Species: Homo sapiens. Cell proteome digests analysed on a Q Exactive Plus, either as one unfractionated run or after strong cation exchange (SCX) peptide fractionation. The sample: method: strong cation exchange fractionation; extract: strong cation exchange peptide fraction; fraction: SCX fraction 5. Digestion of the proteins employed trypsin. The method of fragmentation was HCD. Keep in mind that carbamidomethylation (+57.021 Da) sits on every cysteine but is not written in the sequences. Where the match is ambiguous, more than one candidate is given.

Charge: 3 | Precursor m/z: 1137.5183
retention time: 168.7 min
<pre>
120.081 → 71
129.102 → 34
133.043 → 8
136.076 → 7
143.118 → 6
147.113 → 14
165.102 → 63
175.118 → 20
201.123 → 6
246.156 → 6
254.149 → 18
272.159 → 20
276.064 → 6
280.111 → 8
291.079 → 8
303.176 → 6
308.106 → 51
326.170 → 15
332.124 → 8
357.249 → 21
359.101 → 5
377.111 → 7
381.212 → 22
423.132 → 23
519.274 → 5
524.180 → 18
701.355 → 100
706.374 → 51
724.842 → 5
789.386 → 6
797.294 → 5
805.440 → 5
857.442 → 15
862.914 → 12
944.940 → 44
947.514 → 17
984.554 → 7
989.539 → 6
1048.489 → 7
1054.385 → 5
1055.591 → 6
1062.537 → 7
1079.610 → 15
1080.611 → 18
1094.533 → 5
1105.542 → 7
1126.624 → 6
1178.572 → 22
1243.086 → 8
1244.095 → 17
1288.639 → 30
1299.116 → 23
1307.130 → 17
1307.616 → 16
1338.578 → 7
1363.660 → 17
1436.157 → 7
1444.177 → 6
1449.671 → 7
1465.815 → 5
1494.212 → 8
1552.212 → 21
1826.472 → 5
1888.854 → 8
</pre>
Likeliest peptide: FCDTCLQEFLSEGVFKCPEDQLPLDYAK selected as M+1
Probability: 90%
Chemical formula: C151H225N35O49S3
Bonds covered: 15 of 27
Protein's organism: Homo sapiens
Residues whose order the peaks leave open: F1-C2, F9-L10, S11-K16, P18-E19, Q21-L22, P23-D25, Y26-A27
Annotation:
* 147.113 = y1
* 381.212 = y3
* 706.374 = y6
* 947.514 = y8
* 1062.537 = y9
* 1288.639 = y11
* 724.842 = y12++
* 1048.489 = y18++
* 1178.572 = y20++
* 1243.086 = y21++
* 1307.130 = y22++
* 1363.660 = y23++
* 1494.212 = y25++
* 308.106 = b2
* 423.132 = b3
* 524.180 = b4
* 797.294 = b6
* 1054.385 = b8
* 129.102 = y1-H2O
* 201.123 = y2-NH3
* 280.111 = a2
* 326.170 = internal-PLD
* 359.101 = internal-CDT-H2O
* 377.111 = internal-CDT
* 120.081 = Imm-F
* 133.043 = Imm-C(cam)
* 136.076 = Imm-Y